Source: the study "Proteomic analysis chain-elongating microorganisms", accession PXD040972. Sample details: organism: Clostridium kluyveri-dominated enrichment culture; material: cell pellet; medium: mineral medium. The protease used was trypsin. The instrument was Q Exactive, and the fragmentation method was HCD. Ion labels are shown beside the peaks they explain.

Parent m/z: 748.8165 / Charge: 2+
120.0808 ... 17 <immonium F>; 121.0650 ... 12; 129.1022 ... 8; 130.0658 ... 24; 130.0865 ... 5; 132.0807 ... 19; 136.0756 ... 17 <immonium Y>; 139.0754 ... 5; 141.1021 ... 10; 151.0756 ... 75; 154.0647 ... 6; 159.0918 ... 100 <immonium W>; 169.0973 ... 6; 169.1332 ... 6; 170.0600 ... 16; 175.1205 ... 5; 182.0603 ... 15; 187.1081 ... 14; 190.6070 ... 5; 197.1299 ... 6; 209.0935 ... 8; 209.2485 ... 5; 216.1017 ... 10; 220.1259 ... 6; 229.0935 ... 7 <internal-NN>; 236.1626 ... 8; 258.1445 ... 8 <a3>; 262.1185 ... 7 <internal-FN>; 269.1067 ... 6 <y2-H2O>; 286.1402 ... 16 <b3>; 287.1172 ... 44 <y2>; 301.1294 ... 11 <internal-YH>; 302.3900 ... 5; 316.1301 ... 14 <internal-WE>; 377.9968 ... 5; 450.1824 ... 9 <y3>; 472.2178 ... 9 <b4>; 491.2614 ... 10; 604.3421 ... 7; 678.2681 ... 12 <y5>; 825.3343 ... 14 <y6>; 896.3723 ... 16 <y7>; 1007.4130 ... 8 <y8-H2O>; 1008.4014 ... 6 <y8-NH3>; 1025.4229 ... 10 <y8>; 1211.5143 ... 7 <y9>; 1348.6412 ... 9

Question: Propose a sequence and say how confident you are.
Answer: {"DGLWEAFNNYHM": "99%"}

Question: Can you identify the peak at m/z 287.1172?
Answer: m/z 287.1172, ion y2, the last 2 residues (HM), charge 1+.

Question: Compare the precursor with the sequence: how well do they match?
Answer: Theory gives m/z 748.8168; the error is then -0.4 ppm.